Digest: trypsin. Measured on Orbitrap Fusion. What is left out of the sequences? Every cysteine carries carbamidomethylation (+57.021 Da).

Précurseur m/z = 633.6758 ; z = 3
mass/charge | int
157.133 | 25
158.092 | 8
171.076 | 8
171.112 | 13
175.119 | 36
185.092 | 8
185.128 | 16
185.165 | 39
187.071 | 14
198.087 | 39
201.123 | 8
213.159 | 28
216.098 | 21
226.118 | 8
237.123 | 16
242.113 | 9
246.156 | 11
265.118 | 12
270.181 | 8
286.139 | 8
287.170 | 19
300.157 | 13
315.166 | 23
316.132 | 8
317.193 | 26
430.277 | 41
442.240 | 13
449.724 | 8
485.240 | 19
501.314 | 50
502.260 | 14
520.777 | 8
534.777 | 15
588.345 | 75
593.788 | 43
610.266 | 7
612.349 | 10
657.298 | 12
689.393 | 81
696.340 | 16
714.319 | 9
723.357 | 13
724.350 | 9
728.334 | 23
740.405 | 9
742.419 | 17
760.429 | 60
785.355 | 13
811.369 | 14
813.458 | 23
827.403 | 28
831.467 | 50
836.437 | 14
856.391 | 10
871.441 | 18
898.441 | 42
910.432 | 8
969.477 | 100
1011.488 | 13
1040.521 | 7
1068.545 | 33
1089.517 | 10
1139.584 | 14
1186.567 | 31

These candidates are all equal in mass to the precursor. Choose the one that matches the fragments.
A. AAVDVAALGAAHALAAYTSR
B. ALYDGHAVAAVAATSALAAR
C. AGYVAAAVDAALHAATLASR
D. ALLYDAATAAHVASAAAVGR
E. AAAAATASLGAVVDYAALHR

ALYDGHAVAAVAATSALAAR, labeled B.

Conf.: 99%
Assignments:
175.12 y1 +R
246.16 y2 +A
317.19 y3 +A
430.28 y4 +L
501.31 y5 +A
588.35 y6 +S
689.39 y7 +T
760.43 y8 +A
831.47 y9 +A
185.13 b2 +AL
657.30 b6
728.33 b7 +A
827.40 b8 +V
898.44 b9 +A
449.72 b9(2+)
969.48 b10 +A
485.24 b10(2+)
1068.55 b11 +V
534.78 b11(2+)
1139.58 b12 +A
158.09 y1-NH3
742.42 y8-H2O
813.46 y9-H2O
157.13 a2
171.11 int. AV
Another precursor seems to contribute: GSAVIVGEPSMMQAVTGHK, 3+, precursor 633.65. Ions: b3 216.10, b4 315.17, y4 442.24, y6 612.35, y7 740.41, y8 871.44, y10 1089.52, y11 1186.57